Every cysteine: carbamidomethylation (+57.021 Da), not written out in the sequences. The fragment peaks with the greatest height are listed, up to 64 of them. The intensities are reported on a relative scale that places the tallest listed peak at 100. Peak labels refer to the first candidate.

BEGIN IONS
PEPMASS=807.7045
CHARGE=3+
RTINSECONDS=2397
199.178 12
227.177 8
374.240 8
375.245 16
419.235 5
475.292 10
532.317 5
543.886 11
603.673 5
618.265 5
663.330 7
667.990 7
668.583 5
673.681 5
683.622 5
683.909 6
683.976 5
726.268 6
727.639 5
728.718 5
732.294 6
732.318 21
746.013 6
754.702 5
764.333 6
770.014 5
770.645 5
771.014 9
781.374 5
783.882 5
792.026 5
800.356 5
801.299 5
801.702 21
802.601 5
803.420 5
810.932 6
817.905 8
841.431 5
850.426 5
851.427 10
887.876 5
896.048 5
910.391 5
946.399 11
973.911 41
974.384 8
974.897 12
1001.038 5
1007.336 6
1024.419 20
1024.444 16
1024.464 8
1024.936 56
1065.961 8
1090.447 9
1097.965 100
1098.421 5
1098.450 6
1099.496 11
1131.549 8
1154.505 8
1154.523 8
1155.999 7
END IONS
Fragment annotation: y20 2+ at 1097.965, y18 2+ at 973.911, precursor-H2O 3+ at 801.702, y20 3+ at 732.318, y19 2+ at 1024.419, a2 at 199.178, b4 at 475.292, b2 at 227.177, y21 2+ at 1154.505, b3 at 374.240, y20-CH4SO 2+ at 1065.961, b12 2+ at 663.330, y16 2+ at 887.876, b5 at 532.317, y8 at 910.391
Best match: ILFTGDNLNAEHADNSGCM[+15.9949]LGR
Confidence in the match: fairly high
Molecular formula: C99H157N31O36S2
Calculated mass: 2420.0849 Da
Bonds covered: 8 of 21
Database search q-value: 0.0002
Measured neutral mass: 2420.092 Da
Order not shown by the fragments: N7-H12, A13-D14, N15-R22

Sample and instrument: The sample originates from Candidatus Lokiarchaeum ossiferum. Experimental condition: material: formaldehyde-crosslinked cell lysate; treatment: anti-Lokiactin antibody pull-down; extract: immunoprecipitation, on-bead digest. Digestion of the proteins employed trypsin. What were the spectra measured on? timsTOF HT.